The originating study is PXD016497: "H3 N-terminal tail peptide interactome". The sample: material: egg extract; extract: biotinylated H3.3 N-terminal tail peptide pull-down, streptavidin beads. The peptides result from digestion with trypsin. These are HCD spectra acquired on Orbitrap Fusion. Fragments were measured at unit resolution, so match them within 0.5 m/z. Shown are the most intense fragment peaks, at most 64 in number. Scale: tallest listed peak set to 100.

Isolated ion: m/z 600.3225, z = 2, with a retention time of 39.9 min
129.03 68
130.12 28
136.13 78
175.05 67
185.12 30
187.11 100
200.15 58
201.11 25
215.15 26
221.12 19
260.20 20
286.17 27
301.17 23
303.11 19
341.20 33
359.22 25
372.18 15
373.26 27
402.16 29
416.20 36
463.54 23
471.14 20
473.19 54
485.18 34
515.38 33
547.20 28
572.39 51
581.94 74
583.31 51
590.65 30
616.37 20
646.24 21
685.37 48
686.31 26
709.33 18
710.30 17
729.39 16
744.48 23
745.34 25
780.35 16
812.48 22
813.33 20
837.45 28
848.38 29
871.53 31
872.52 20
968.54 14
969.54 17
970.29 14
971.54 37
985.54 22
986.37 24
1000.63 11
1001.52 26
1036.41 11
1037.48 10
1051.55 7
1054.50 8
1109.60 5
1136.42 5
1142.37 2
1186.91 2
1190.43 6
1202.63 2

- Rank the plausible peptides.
  DVNGELVAVQR
P(correct): 0.99

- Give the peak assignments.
  - 175.05: y(1)
- 187.11: a(2)
- 215.15: b(2)
- 301.17: a(3)
- 303.11: y(2)
- 402.16: y(3)
- 473.19: y(4)
- 572.39: y(5)
- 685.37: y(6)
- 686.31: y(6) isotope
- 709.33: b(7)-18
- 780.35: b(8)-18
- 871.53: y(8)
- 872.52: y(8) isotope
- 985.54: y(9)